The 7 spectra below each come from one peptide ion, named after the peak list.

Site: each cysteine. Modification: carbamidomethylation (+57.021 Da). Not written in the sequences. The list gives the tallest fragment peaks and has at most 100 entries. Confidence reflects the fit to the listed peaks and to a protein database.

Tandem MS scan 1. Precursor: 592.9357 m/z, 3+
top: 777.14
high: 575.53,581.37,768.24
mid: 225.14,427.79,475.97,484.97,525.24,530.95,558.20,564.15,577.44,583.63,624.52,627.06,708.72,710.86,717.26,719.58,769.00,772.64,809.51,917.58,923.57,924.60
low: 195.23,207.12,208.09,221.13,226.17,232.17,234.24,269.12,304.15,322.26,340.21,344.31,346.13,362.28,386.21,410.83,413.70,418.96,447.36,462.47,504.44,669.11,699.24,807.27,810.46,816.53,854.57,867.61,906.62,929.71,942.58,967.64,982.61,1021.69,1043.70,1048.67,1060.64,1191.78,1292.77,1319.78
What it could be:
1. SHDTFEHNGQVYQSK: 0.99
Modified residues: none; Cleavages seen: 10 of 14; Residues whose order the peaks leave open: F5-E6, G9-Q10, Y12-Q13, S14-K15
Explained peaks:
y13++ 777.14
y13-H2O++ or y13-NH3++ 768.24
y12++ 719.58
b10++ 577.44
y8+ 923.57
y14+++ 564.15
b8++ 484.97
b2+ 225.14
b7++ 427.79
y14-H2O+++ 558.20
y9++ 530.95
y7+ 809.51
y5+ 624.52
y4+ 525.24
b6+ 717.26
b11++ 627.06
b13++ 772.64
y8+ 13C 924.60
b8-H2O++ 475.97
b9-H2O++ 504.44
y2+ 234.24
y7+ 13C 810.46
b3+ 340.21
y8++ 462.47
y11++ 669.11
y9+ 1060.64
b3-H2O+ 322.26
b7+ 854.57

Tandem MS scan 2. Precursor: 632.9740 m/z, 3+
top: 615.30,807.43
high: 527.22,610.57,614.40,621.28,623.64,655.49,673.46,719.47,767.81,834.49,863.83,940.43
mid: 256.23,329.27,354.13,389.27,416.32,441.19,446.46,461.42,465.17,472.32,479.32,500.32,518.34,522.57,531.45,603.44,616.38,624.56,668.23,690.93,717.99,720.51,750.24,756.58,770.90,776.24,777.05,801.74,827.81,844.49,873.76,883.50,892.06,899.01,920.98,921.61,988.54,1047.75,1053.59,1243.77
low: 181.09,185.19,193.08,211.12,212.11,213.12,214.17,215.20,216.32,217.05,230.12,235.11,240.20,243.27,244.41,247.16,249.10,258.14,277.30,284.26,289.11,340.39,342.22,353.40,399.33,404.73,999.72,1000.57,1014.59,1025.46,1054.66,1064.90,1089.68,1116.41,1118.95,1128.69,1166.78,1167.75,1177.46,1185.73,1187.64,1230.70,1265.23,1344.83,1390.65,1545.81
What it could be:
1. DNPAAYVLLGYNDTTNR: 0.99
Modified residues: none; Cleavages seen: 6 of 16; Residues whose order the peaks leave open: D1-N2, P3-A4, A5-L8, Y11-T15, N16-R17
Explained peaks:
b6-NH3+ 615.30
y15++ 834.49
y8+ 940.43
b6-H2O+ 614.40
y9++ 527.22
y9-H2O++ 518.34
b6-NH3+ 13C 616.38
b8+ 844.49
y9+ 1053.59
y13++ 750.24
b9++ 479.32
y7+ 883.50
a5+ 441.19
b10+ 1014.59
y9+ 13C 1054.66
y2+ 289.11
b2-NH3+ 213.12
b2-H2O+ 212.11
b2+ 230.12

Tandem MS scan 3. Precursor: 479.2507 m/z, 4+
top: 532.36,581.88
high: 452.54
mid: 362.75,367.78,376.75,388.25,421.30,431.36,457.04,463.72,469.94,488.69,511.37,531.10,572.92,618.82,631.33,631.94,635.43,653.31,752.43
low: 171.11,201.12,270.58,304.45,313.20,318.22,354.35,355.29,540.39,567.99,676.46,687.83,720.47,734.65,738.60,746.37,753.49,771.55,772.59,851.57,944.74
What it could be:
1. TSHITIVVSDGKEEAKEA: 0.99
Modified residues: none; Cleavages seen: 8 of 17; Residues whose order the peaks leave open: T1-I4, G11-K12, E13-A18
Explained peaks:
y10++ 532.36
y11++ 581.88
y11+++ 388.25
b7+ 752.43
b6+ 653.31
b4-H2O+ or y12+++ 421.30
b9++ 469.94
b7++ 376.75
y12++ 631.33
y9++ 488.69
y11-H2O++ 572.92
b7-H2O++ 367.78
y8++ 431.36
b6-H2O+ 635.43
y10+++ 355.29
b5+ 540.39
y6+ 676.46
y14++ 738.60
b7+ 13C 753.49

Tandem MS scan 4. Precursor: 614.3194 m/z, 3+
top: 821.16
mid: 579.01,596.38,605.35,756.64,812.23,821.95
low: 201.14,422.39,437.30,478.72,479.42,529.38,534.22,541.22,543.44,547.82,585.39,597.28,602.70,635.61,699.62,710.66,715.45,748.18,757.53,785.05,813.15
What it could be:
1. SLENQLAELKYDYVR: 0.99
Modified residues: none; Cleavages seen: 7 of 14; Residues whose order the peaks leave open: S1-L2, E3-N4, L9-K10, Y11-R15
Explained peaks:
y13++ 821.16
y12++ or b7+ 756.64
y9++ 579.01
y13-H2O++ 812.23
y10++ 635.61
y8++ 543.44
y11++ 699.62
y5+ 715.45
y7++ 478.72
y13+++ 547.82

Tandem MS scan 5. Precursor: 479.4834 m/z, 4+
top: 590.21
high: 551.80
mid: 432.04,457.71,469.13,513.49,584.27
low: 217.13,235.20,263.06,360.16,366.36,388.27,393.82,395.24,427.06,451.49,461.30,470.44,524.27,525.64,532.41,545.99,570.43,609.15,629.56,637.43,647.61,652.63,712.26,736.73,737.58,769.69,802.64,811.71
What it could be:
1. FDDDEDKWKVIETFK: 0.99
Modified residues: none; Cleavages seen: 5 of 14; Residues whose order the peaks leave open: F1-D2, D4-E5, D6-V10, E12-K15
Explained peaks:
y13+++ 551.80
y10+++ 432.04
y11-H2O+++ 469.13
y4+ 524.27
y5+ 637.43
y12++ 769.69
b2+ 263.06

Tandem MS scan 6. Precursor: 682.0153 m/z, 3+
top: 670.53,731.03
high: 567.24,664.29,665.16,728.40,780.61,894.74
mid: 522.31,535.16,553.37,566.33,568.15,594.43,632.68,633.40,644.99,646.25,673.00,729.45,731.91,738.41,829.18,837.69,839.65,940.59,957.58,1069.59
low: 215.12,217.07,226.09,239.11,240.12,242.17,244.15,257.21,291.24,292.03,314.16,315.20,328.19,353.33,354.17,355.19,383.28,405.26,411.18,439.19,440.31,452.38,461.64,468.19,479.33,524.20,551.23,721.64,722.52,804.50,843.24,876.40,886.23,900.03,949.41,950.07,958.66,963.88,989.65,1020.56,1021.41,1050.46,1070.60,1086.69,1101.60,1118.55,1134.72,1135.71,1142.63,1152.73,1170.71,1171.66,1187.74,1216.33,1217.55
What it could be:
1. QQNNVTATTETKPQNIEK: 0.99
Modified residues: none; Cleavages seen: 9 of 17; Residues whose order the peaks leave open: T6-A7, T11-K12, P13-K18
Explained peaks:
y13++ 731.03
y14++ 780.61
y6+ 728.40
y16++ 894.74
b5-NH3+ 567.24
y11++ 644.99
y15++ 837.69
y10++ 594.43
b5-NH3+ 13C 568.15
y8+ 957.58
b5-H2O+ 566.33
y6+ 13C 729.45
b7-H2O+ 738.41
b4-NH3+ 468.19
y9+ 1086.69
b2-NH3+ 240.12

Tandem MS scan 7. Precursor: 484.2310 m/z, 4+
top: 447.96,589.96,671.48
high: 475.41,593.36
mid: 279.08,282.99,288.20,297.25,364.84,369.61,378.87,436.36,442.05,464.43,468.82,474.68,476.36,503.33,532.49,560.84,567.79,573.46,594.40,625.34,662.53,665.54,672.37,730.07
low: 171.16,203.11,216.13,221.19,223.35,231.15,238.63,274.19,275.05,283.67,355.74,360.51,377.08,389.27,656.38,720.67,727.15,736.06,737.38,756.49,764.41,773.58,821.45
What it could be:
1. SKFTEYDNKTDESIEK: 0.99
Modified residues: none; Cleavages seen: 9 of 15; Residues whose order the peaks leave open: S1-K2, F3-T4, K9-D11, I14-K16
Explained peaks:
y11++ 671.48
y10++ 589.96
y11+++ 447.96
y8++ 475.41
b5+ 593.36
y9++ 532.49
b5++ 297.25
b4+ 464.43
y11-H2O++ 662.53
b11++ 665.54
b5+ 13C 594.40
b6++ 378.87
b12++ 730.07
y12++ 736.06
y3+ 389.27
b13++ 773.58
b2+ 216.13

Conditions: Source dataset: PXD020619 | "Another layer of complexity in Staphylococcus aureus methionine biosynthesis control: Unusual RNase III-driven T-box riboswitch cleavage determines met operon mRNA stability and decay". The analysed material came from Staphylococcus aureus subsp. aureus str. Newman. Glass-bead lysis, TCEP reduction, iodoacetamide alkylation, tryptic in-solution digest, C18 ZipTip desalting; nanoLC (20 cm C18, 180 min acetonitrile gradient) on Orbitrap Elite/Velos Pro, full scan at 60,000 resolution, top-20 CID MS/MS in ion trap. The peptides result from digestion with trypsin. Expect fragment mass errors of up to 0.5 m/z.